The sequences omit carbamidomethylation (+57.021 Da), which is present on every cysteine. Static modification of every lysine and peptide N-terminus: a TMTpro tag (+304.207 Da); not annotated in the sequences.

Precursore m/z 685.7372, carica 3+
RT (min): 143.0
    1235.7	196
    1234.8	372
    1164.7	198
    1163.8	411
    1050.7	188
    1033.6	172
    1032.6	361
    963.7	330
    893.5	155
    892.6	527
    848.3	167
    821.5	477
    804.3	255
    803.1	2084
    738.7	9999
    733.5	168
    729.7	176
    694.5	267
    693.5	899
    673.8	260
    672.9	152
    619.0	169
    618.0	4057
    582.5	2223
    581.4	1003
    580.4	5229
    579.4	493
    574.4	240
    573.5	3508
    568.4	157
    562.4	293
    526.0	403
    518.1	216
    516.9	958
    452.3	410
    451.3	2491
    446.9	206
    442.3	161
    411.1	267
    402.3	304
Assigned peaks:
451.3 y1+ +K
580.4 y2+ +E
693.5 y3+ +L
821.5 y4+ +Q
892.6 y5+ +A
446.9 y5++
733.5 b4+
963.7 b6+ +TE
1050.7 b7+ +S
526.0 b7++
1163.8 b8+ +I
582.5 b8++
1234.8 b9+ +A
618.0 b9++
738.7 b11++ +QL
803.1 b12++ +E
562.4 y2-H2O+
1032.6 b7-H2O+
516.9 b7-H2O++
573.5 b8-H2O++
452.3 y1+ 13C
581.4 y2+ 13C
694.5 y3+ 13C
893.5 y5+ 13C
1033.6 b7-H2O+ 13C
1164.7 b8+ 13C
1235.7 b9+ 13C
Sequences that fit:
* IDSLTESIAQLEK	0.99
Elemental formula: C78[13C]14H157N17[15N]4O30 | Matched intensity: 93% | Cleavages seen: 8 of 12 | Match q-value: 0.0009 | Protein match: Progesterone-induced-blocking factor 1 (PIBF1, Q8WXW3) | Position in protein: 640-652 | Precursor neutral mass: 2054.190 Da | Residues whose order the peaks leave open: I1-L4, T5-E6

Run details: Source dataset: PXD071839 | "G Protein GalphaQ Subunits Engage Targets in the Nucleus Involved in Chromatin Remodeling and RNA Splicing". Sample from Homo sapiens. Sample conditions: strain: HEK293A; material: cells; extract: streptavidin pulldown of biotinylated proteins; multiplexed conditions: Galphaq(Q209L)-TurboID, Galphaq(wild type)-TurboID, TurboID-CaaX control. The proteins underwent trypsin digestion. Measured on Orbitrap Fusion (CID). Fragment masses are of low resolution, good to about 0.5 m/z.